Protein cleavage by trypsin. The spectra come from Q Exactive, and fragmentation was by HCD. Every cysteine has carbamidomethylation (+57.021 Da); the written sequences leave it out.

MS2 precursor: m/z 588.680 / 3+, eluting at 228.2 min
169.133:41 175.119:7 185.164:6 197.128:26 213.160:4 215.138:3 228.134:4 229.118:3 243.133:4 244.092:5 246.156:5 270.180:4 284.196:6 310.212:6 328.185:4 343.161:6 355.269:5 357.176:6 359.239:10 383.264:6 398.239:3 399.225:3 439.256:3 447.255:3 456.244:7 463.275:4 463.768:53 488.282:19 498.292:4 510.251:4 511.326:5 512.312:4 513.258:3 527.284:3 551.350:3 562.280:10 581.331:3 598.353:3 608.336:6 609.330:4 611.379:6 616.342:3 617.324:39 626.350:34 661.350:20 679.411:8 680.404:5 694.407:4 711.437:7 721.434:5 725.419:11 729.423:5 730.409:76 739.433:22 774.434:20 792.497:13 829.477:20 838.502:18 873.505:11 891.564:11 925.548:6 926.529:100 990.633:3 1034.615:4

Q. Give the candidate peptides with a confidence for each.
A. IGLVQDLVPVLEQ(deam)IAR
Match confidence: 99%

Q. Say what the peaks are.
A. 175.119 (y1+ +R), 246.156 (y2+ +A), 359.239 (y3+ +I), 488.282 (y4+ +Q(deam)), 617.324 (y5+ +E), 730.409 (y6+ +L), 829.477 (y7+ +V), 926.529 (y8+ +P), 463.768 (y8++), 284.196 (b3+ +IGL), 383.264 (b4+ +V), 511.326 (b5+ +Q), 626.350 (b6+ +D), 739.433 (b7+ +L), 838.502 (b8+ +V), 1034.615 (b10+ +PV), 608.336 (b6-H2O+), 355.269 (a4+), 598.353 (a6+), 711.437 (a7+), 169.133 (int VP-CO), 185.164 (int LV-CO), 197.128 (int VP), 213.160 (int LV), 215.138 (int LE-CO), 228.134 (int VQ), 229.118 (int DL), 243.133 (int LE), 244.092 (int QD), 270.180 (int GLV), 310.212 (int LVP), 328.185 (int DLV), 343.161 (int VQD), 357.176 (int QDL), 398.239 (int GLVQ), 439.256 (int PVLE), 456.244 (int LVQD)

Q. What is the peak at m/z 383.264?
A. At m/z 383.264: b4+, corresponding to the first 4 residues (IGLV), charge 1+.

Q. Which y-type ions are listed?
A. y1, y2, y3, y4, y5, y6, y7 and y8.

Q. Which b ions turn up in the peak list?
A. b3, b4, b5, b6, b7, b8 and b10.

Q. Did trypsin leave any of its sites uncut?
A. No missed sites.